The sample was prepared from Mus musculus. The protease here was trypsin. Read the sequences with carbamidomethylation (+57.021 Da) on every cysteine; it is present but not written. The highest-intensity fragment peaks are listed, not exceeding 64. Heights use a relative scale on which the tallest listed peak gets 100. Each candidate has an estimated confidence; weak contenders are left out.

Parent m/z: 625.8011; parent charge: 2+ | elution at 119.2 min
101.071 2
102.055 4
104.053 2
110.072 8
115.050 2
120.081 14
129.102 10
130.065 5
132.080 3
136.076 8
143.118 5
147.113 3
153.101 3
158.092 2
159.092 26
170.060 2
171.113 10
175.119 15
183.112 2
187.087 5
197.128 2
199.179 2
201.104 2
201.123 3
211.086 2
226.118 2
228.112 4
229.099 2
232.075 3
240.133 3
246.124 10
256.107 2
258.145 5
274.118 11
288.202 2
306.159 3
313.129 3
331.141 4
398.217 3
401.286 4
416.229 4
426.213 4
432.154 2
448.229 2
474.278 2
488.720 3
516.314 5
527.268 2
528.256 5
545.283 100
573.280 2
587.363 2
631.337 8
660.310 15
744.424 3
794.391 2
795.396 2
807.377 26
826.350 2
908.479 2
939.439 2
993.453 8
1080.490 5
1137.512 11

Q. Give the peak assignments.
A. {"imm F": 120.081, "a2": 143.118, "b2-H2O": 153.101, "y1-NH3": 158.092, "imm W": 159.092, "b2": 171.113, "y1": 175.119, "b3-H2O": 240.133, "int SW-CO": 246.124, "int SW-H2O": 256.107, "b3": 258.145, "int SW": 274.118, "int GSW-H2O": 313.129, "int GSW": 331.141, "b4-H2O": 426.213, "y3": 448.229, "y7-NH3 2+": 488.720, "y4-H2O": 527.268, "y4-NH3": 528.256, "y4": 545.283, "b5-H2O": 573.280, "y5": 660.310, "y6": 807.377, "y7": 993.453, "y8": 1080.490, "y9": 1137.512}

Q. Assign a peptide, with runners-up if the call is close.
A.
1) LGSWFDPSWR: firm

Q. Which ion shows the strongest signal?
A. That's y4 at m/z 545.283, in other words the last 4 residues (PSWR), charge 1+.

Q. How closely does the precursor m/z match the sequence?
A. By calculation the m/z is 625.8013, which means an error of -0.3 ppm.

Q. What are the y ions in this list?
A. y1, y3, y4, y5, y6, y7, y8 and y9.